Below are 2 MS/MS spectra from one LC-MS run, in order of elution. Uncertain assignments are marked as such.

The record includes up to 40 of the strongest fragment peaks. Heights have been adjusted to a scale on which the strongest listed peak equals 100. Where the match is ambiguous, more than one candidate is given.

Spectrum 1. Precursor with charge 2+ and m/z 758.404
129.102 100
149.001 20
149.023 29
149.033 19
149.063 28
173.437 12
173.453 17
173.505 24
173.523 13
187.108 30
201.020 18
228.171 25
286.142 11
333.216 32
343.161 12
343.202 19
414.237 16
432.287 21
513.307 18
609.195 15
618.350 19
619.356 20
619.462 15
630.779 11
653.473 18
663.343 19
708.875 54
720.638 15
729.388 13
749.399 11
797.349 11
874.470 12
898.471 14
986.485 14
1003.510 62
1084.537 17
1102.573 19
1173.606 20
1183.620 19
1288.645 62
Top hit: VKDAVEQQGEVK(cm)K (prob. 75%)
Interpreted peaks: 129.102 -> y1-H2O, 1288.645 -> y11, 1003.510 -> y8, 708.875 -> y12 2+, 333.216 -> y2, 228.171 -> b2, 432.287 -> y3, 1173.606 -> y10, 618.350 -> y5, 343.202 -> b3, 1102.573 -> y9, 513.307 -> b5, 1084.537 -> b10, 414.237 -> b4, 898.471 -> b8, 986.485 -> y8-NH3, 729.388 -> y6-NH3, 874.470 -> y7, 749.399 -> precursor-H2O 2+, 286.142 -> internal-DAV

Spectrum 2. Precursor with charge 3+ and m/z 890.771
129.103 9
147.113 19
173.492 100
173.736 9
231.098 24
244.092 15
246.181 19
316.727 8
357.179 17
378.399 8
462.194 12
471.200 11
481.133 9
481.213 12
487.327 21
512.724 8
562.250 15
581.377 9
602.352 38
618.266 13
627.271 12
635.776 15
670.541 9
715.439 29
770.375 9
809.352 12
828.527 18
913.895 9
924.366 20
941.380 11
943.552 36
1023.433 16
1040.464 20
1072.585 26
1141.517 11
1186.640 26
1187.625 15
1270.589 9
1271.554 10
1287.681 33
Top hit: QEDKDD(-h2o)LDVTELTNEDLLDQLVK (prob. 20%) / QEDKDDLD(-h2o)VTELTNEDLLDQLVK (prob. 20%) / QED(-h2o)KDDLDVTELTNEDLLDQLVK (prob. 20%) / QEDKD(-h2o)DLDVTELTNEDLLDQLVK (prob. 20%)
From protein: Lamina-associated polypeptide 2, isoform alpha (TMPO, P42166) | Protein's organism: Homo sapiens
Interpreted peaks under the best match: 602.352 -> y5, 943.552 -> y8, 1287.681 -> y11, 715.439 -> y6, 1072.585 -> y9, 1186.640 -> y10, 231.098 -> internal-TE, 487.327 -> y4, 924.366 -> b8-NH3, 1040.464 -> b9, 147.113 -> y1, 246.181 -> y2, 828.527 -> y7, 357.179 -> internal-LDQ, 1023.433 -> b9-NH3, 244.092 -> internal-NE, 562.250 -> b10-H2O 2+, 635.776 -> b11 2+, 462.194 -> b8-H2O 2+, 627.271 -> b11-NH3 2+, 471.200 -> b8 2+, 1141.517 -> b10, 941.380 -> b8, 129.103 -> y1-H2O

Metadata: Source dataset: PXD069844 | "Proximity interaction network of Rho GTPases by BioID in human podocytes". Sample origin: Homo sapiens. Sample conditions: material: immortalized podocytes, streptavidin pulldown; treatment: BioID bait Rac1; genotype: nucleotide-free mutant. Digestion: trypsin. Instrument: Orbitrap Fusion.